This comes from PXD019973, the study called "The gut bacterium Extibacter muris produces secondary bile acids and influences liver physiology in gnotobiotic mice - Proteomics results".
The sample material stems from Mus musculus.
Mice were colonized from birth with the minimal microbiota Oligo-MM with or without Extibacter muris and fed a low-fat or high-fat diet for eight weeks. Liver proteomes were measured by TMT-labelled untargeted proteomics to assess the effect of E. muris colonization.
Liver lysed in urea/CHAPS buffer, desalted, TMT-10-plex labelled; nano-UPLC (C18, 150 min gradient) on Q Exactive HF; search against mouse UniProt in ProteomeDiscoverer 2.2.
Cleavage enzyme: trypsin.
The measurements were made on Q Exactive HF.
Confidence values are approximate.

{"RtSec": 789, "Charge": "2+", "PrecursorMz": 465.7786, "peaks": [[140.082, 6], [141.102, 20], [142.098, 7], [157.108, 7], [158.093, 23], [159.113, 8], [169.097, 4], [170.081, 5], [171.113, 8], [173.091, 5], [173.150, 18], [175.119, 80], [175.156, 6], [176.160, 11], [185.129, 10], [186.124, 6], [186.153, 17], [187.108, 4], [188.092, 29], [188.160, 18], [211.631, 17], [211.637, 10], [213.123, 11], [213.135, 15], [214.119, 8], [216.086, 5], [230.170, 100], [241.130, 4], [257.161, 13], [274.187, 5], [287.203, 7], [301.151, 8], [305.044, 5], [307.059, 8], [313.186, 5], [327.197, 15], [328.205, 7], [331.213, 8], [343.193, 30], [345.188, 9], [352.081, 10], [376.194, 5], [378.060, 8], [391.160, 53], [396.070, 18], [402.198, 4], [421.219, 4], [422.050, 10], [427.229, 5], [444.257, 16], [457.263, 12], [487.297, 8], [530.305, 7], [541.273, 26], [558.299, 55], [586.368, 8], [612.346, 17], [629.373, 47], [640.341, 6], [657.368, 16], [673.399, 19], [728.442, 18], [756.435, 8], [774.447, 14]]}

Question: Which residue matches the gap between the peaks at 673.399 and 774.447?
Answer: Delta = 101.048; match: threonine (T) (residue mass 101.048).

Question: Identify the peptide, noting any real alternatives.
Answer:
#1 RTSVNVVR [confident]

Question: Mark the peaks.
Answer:
* 157.11 = y1-18
* 158.09 = y1-17
* 175.12 = y1
* 214.12 = b4-17^2
* 241.13 = b2-17
* 257.16 = y2-17
* 274.19 = y2
* 301.15 = internal-SVN
* 313.19 = internal-VNV
* 345.19 = b3
* 402.20 = internal-TSVN
* 427.23 = b4-17
* 444.26 = b4
* 457.26 = p-17^2
* 487.30 = y4
* 530.31 = a5
* 541.27 = b5-17
* 558.30 = b5
* 586.37 = y5
* 629.37 = a6
* 640.34 = b6-17
* 657.37 = b6
* 673.40 = y6
* 728.44 = a7
* 756.44 = b7
* 774.45 = y7

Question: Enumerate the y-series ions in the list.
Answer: y1, y2, y4, y5, y6 and y7.

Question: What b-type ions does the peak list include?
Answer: b3, b4, b5, b6 and b7.

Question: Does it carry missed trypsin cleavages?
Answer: n = 1; after R1.

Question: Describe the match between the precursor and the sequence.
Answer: The calculated m/z equals 465.7776; accordingly, the error equals +2.1 ppm.